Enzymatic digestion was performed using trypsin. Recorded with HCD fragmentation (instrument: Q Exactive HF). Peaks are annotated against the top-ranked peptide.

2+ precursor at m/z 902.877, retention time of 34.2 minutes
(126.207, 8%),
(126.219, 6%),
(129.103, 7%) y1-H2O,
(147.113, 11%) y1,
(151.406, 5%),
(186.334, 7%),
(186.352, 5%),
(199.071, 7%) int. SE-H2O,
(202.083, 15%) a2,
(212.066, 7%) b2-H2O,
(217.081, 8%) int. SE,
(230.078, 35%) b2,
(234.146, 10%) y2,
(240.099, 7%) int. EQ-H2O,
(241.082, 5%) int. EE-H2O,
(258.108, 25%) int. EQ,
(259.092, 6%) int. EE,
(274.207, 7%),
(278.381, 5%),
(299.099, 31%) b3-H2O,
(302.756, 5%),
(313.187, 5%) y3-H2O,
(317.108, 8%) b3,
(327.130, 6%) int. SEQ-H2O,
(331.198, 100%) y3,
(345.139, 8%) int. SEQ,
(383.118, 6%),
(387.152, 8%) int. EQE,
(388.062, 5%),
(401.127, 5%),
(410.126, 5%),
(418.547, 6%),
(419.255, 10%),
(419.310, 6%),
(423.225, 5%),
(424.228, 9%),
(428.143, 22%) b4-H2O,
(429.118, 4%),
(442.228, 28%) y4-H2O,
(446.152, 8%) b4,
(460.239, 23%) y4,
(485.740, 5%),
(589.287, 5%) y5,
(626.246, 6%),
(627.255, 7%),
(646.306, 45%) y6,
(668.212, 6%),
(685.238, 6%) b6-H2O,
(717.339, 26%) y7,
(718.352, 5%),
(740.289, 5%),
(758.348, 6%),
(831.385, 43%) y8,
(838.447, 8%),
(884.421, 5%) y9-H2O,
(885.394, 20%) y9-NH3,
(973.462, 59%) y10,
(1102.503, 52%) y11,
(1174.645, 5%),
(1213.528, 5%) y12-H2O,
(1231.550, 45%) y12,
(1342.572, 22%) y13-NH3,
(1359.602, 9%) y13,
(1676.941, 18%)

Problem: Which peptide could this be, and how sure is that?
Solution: DNSEQEEAANAGEEPSK (99%)

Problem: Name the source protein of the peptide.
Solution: Hypoxia up-regulated protein 1 (Grp170, O46067), residues 579 to 595.

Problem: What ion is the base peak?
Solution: The peak at m/z 331.198 is y3: the last 3 residues (PSK), charge 1+.